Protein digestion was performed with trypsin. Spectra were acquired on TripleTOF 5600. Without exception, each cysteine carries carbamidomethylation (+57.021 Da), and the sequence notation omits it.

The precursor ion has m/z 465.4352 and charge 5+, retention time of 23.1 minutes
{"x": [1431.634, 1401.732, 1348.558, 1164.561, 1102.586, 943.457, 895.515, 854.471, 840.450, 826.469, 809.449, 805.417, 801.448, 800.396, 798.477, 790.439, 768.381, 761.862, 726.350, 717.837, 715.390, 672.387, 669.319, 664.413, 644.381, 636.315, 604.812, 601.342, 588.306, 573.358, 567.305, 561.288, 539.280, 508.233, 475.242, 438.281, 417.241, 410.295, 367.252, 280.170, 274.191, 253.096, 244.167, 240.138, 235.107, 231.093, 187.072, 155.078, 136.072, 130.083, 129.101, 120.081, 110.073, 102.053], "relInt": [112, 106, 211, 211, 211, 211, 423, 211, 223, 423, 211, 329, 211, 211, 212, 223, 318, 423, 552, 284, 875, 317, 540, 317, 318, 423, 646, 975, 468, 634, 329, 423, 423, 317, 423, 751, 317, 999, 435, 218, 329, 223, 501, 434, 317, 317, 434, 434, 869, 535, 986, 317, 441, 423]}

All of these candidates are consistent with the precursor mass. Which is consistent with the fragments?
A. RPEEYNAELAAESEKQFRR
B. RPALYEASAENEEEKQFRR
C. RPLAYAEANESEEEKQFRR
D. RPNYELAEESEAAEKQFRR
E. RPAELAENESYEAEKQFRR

Answer C: RPLAYAEANESEEEKQFRR. Per candidate, the matched b and y ions number 0 for A, 4 for B, 9 for C, 0 for D and 0 for E.

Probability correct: 0.99
Fragment annotation:
b5	601.342
b4	438.281
y9^2	604.812
y11^2	726.350
y10^2	669.319
b3	367.252
y8^2	561.288
y12^2	761.862
Imm-F	120.081
b6	672.387
y11-NH3^2	717.837